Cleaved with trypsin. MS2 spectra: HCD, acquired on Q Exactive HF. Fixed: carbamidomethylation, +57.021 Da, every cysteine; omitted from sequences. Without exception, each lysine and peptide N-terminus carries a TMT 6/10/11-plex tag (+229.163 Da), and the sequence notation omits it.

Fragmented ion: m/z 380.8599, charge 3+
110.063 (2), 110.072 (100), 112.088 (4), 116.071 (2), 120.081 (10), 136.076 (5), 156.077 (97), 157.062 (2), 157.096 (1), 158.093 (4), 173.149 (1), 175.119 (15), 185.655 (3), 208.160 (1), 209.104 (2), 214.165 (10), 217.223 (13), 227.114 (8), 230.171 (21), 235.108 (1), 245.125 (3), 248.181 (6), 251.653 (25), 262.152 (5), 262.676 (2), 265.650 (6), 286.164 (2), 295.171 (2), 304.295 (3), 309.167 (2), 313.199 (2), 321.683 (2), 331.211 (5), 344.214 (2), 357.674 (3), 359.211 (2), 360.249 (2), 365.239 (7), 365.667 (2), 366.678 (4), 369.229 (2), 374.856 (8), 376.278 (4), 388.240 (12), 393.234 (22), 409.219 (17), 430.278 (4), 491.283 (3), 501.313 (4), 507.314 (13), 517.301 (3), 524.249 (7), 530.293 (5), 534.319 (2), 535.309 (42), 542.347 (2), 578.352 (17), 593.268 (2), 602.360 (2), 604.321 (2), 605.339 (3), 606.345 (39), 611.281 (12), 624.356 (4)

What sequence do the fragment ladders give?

Neutral mass 1139.558 Da (precursor m/z 380.8599, 3+).

Stepping through the y ions from the C-terminus, beginning from water plus a proton (19.018):
y1 175.119: +156.101 = R
y2 262.152: +87.033 = S
y3 409.219: +147.067 = F
y4 524.249: +115.030 = D
y5 611.281: +87.032 = S
Delta mass, final y ion to intact peptide (MH+): 529.28 = a gap that fits H + Y, or N + W, after taking off the terminal +229.16 (order open)

b series, N-terminal end first, starting from the mass of a proton (1.007):
b1 393.234: +392.227 = Y with the terminal +229.16
b2 530.293: +137.059 = H

The matching peptide is YHSDFSR; 1139.556 Da is its calculated mass.

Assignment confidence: 0.99
Fragment annotation: 110.07 (immonium H), 112.09 (immonium R-NH3), 120.08 (immonium F), 136.08 (immonium Y), 158.09 (y1-NH3), 175.12 (y1), 230.17 (intact tag), 245.13 (y2-NH3), 262.15 (y2), 265.65 (b2++), 309.17 (b3++), 357.67 (b4-H2O++), 365.24 (a1), 365.67 (y6-H2O++), 366.68 (b4++), 374.86 (parent-H2O+++), 393.23 (b1), 409.22 (y3), 524.25 (y4), 530.29 (b2), 593.27 (y5-H2O), 611.28 (y5)